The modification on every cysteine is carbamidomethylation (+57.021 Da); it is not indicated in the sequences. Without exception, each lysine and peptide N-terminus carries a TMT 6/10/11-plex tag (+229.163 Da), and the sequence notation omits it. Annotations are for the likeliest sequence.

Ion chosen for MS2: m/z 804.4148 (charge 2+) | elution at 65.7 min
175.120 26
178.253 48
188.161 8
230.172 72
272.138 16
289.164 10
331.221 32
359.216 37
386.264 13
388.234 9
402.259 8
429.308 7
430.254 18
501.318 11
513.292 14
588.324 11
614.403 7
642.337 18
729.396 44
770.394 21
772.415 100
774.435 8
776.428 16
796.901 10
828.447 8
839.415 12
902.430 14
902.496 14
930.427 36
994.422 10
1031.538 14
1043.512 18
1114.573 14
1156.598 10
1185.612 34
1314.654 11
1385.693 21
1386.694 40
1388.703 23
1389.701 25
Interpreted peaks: y1 175.120; y2 289.164; y3 388.234; y4 501.318; y5 614.403; y6 774.435; y7 902.496; y8 1031.538; b1 359.216; b2 430.254; b6 994.422; y2-NH3 272.138; y9-CH4SO 1114.573; y10-CH4SO 1185.612; b3-CH4SO 513.292; b4-CH4SO 642.337; b5-CH4SO 770.394; b6-CH4SO 930.427; b7-CH4SO 1043.512; b8-CH4SO 1156.598; a1 331.221; a2 402.259; precursor-CH4SO++ 772.415; cleaved tag 230.172
Interpretation: EAM[Oxidation]EQCIIVNR
Estimated confidence: 0.99
Other candidates: none found
Theoretical neutral mass: 1606.8010 Da; Share of listed intensity explained: 64%; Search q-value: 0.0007; Stretches of unproven order: none

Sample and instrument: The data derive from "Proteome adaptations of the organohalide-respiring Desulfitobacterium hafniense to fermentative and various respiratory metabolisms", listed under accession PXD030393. Biological source: Desulfitobacterium hafniense DCB-2. Proteolysis was carried out with trypsin. Tandem mass spectra were obtained on Orbitrap Fusion Lumos by means of HCD fragmentation.